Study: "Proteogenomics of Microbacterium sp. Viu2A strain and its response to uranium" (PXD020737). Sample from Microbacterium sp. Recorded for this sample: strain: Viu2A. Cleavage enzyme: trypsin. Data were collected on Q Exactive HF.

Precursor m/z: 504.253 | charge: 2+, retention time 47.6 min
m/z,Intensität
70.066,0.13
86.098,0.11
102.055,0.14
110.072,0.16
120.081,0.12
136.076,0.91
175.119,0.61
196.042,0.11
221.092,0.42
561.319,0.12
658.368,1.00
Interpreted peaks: 70.07 immonium P, 86.10 immonium L/I, 102.06 immonium E, 136.08 immonium Y, 175.12 y1, 221.09 b2, 561.32 y5, 658.37 y6
Likeliest peptide: YGEPAIAMR (confidence 99%)
Modifications: none
Molecular formula: C44H70N12O13S
Backbone bonds with an ion: 4 of 8
Residues whose order the peaks leave open: Y1-G2, A5-M8